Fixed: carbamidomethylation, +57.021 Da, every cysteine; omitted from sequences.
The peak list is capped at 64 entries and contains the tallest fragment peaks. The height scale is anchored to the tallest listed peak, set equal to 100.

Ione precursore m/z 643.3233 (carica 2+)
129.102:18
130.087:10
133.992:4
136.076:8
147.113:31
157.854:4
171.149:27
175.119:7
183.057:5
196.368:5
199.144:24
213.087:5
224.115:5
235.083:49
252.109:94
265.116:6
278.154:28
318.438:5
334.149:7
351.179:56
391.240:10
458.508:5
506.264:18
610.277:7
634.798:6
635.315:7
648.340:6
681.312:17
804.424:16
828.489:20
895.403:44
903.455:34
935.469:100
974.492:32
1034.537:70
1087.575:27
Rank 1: NHVMQAVDIMK [0.99]
Elemental formula: C54H92N16O16S2
Monoisotopic mass: 1284.6319 Da
Matched intensity: 71%
Observed mass: 1284.632 Da
Stretches of unproven order: N1-H2
Interpreted peaks: 147.113 y1, 278.154 y2, 391.240 y3, 506.264 y4, 804.424 y7, 935.469 y8, 1034.537 y9, 252.109 b2, 351.179 b3, 610.277 b5, 681.312 b6, 895.403 b8, 129.102 y1-H2O, 130.087 y1-NH3, 235.083 b2-NH3, 334.149 b3-NH3, 224.115 a2

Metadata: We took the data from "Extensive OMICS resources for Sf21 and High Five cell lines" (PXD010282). The study's record names Spodoptera frugiperda and Trichoplusia ni. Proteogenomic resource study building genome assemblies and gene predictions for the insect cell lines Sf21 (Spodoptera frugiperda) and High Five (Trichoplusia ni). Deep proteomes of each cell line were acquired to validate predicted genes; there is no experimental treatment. Peptides were generated by digestion with trypsin. Multiply charged fragments may be listed at their singly charged m/z, since the data were charge-deconvoluted.